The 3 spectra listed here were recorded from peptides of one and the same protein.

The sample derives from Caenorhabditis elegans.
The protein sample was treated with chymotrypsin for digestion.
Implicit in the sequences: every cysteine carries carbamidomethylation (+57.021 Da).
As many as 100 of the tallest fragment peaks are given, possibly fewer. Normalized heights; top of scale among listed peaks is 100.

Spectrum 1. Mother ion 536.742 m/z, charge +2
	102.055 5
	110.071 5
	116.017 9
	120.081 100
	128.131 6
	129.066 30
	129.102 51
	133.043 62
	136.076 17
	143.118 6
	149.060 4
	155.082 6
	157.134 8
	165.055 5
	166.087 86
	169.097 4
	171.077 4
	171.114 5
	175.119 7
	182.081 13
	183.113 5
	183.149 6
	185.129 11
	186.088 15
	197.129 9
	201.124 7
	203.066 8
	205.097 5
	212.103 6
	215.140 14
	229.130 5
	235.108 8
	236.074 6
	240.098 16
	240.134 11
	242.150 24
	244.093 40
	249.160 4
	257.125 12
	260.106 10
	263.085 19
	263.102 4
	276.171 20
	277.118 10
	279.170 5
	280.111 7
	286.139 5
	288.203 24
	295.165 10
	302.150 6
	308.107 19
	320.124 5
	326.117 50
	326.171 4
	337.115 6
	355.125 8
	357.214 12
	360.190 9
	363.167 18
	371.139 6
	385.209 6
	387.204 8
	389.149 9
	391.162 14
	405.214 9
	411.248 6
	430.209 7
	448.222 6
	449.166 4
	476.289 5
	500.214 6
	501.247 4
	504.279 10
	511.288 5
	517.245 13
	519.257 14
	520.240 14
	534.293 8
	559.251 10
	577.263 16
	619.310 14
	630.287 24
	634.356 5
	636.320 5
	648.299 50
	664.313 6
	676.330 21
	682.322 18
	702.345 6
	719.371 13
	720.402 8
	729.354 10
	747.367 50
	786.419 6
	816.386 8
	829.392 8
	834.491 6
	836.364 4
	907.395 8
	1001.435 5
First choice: AGDFKEVCF
Probability correct: 99%
Peaks accounted for: 102.055: immonium E | 120.081: immonium F | 129.066: b2+ | 133.043: immonium C(cam) | 166.087: y1+ | 244.093: b3+ | 308.107: y2-H2O+ | 320.124: GDF internal | 326.117: y2+ | 357.214: KEV internal | 363.167: a4+ | 371.139: EVC-H2O internal | 387.204: FKE-H2O internal | 389.149: EVC internal | 391.162: b4+ | 405.214: FKE internal | 448.222: GDFK internal | 501.247: b5-H2O+ | 504.279: FKEV internal | 517.245: KEVC internal | 519.257: b5+ | 520.240: DFKE internal | 630.287: b6-H2O+ | 648.299: b6+ | 664.313: y5-H2O+ | 682.322: y5+ | 719.371: a7+ | 729.354: b7-H2O+ | 747.367: b7+ | 829.392: y6+ | 907.395: b8+ | 1001.435: y8+

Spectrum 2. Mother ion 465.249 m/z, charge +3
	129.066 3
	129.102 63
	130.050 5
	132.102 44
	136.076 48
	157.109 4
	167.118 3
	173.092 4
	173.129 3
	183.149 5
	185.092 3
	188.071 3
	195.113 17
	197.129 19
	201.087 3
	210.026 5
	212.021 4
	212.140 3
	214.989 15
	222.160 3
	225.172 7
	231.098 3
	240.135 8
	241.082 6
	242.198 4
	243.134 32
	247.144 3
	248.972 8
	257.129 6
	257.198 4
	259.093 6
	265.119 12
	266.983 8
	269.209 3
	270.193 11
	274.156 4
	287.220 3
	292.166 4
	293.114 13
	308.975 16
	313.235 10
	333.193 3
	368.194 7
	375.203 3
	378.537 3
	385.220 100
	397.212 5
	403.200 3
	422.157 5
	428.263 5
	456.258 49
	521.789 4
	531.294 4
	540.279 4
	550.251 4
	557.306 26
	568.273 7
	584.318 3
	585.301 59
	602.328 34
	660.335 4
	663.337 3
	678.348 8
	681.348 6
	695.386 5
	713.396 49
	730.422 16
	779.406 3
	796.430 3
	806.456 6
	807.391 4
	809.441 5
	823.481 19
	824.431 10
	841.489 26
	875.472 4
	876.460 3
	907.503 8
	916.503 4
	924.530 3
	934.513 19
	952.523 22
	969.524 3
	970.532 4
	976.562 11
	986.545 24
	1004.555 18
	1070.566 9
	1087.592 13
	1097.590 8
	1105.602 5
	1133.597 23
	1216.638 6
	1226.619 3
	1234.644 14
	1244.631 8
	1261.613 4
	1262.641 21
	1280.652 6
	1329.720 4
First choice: RIDAEKKYEEL
Probability correct: 99%
Peaks accounted for: 132.102: y1+ | 136.076: immonium Y | 173.092: AE-CO internal | 201.087: AE internal | 231.098: EE-CO internal | 241.082: EE-H2O internal | 242.198: a2+ | 243.134: y2-H2O+ | 257.198: KK internal | 259.093: EE internal | 265.119: YE-CO internal | 270.193: b2+ | 292.166: KY internal | 293.114: YE internal | 368.194: b3-NH3+ | 385.220: b3+ | 422.157: YEE internal | 428.263: a4+ | 456.258: b4+ | 550.251: KYEE internal | 557.306: a5+ | 568.273: b5-NH3+ | 585.301: b5+ | 663.337: y5-H2O+ | 681.348: y5+ | 695.386: b6-H2O+ | 713.396: b6+ | 809.441: y6+ | 823.481: b7-H2O+ | 841.489: b7+ | 976.562: a8+ | 986.545: b8-H2O+ | 1004.555: b8+ | 1105.602: a9+ | 1133.597: b9+ | 1234.644: a10+ | 1244.631: b10-H2O+ | 1262.641: b10+

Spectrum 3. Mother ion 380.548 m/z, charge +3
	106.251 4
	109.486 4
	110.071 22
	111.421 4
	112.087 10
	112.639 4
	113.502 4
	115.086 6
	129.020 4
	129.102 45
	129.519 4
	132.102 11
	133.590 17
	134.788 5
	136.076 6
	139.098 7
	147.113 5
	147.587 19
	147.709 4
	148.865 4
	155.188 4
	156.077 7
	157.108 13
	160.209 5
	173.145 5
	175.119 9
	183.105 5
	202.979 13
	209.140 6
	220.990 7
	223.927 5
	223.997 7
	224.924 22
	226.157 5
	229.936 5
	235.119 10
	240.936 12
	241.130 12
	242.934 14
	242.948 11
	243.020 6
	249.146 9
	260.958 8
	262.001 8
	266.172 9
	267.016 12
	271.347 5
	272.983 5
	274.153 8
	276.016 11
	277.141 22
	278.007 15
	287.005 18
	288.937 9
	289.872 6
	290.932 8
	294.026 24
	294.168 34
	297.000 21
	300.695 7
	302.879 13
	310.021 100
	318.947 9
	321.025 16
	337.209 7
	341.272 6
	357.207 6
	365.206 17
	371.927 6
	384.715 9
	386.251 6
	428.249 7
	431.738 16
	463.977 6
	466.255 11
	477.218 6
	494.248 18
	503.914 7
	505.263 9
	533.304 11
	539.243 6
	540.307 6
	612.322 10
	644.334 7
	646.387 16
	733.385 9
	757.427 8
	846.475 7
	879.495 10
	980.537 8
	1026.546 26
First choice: RHAETRKEL
Probability correct: 98%
Peaks accounted for: 110.071: immonium H | 112.087: immonium R-NH3 | 132.102: y1+ | 147.587: b2++ | 183.105: b3++ | 266.172: a2+ | 277.141: b2-NH3+ | 294.168: b2+ | 337.209: a3+ | 365.206: b3+ | 386.251: TRK internal | 431.738: b7-NH3++ | 466.255: a4+ | 477.218: b4-NH3+ | 494.248: b4+ | 646.387: y5+ | 733.385: b6-H2O+ | 757.427: y6-H2O+ | 846.475: y7+ | 879.495: b7+

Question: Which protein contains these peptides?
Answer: rRNA biogenesis protein RRP36 (CELE_T22H9.1, Q8MNX1).

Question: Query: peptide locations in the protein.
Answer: AGDFKEVCF (317-325), RHAETRKEL (381-389), RIDAEKKYEEL (413-423).

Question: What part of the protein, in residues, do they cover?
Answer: 29 of 457 residues, which is 6%.